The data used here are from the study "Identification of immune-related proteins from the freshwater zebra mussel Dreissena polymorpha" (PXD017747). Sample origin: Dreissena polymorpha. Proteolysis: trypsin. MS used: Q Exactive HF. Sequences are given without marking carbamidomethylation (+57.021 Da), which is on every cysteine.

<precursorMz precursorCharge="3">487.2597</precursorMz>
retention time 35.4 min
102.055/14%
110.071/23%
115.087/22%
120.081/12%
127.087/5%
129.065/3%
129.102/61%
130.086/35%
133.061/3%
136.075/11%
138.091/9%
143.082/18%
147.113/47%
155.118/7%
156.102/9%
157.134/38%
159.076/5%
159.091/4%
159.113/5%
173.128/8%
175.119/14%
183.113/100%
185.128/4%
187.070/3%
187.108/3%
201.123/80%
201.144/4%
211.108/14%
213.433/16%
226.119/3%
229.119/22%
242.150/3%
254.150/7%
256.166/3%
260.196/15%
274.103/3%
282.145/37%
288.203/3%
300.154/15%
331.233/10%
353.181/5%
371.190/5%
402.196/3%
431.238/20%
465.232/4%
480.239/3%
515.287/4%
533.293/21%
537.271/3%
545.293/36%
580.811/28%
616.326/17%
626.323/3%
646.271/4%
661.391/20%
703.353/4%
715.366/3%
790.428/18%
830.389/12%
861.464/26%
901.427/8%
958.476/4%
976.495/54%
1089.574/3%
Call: EVAAIDAEKSDALK (0.99)
Modified residues: none | Formula: C62H106N16O24 | Monoisotopic mass: 1458.7566 Da | Share of listed intensity explained: 71% | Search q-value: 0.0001 | From protein: Uncharacterized protein (DPMN_117771, A0A9D4JPL9) | Position in protein: 564-577 | Organism: Dreissena polymorpha | Residues whose order the peaks leave open: E1-V2, S10-D11
Assignments: 102.055 a1; 115.087 AA-CO internal; 129.102 y1-H2O; 130.086 y1-NH3; 143.082 AA internal; 147.113 y1; 157.134 AI-CO internal; 159.076 DA-CO internal; 185.128 AI internal; 187.070 DA internal; 201.123 a2; 211.108 b2-H2O; 229.119 b2; 242.150 VAA internal; 256.166 AAI internal; 260.196 y2; 274.103 SDA internal; 282.145 b3-H2O; 300.154 b3; 331.233 y3; 353.181 b4-H2O; 371.190 b4; 402.196 KSDA internal; 431.238 y8++; 480.239 y9-NH3++; 515.287 y5-H2O; 533.293 y5; 545.293 y10++; 580.811 y11++; 616.326 y12++; 661.391 y6; 790.428 y7; 861.464 y8; 958.476 y9-H2O; 976.495 y9; 1089.574 y10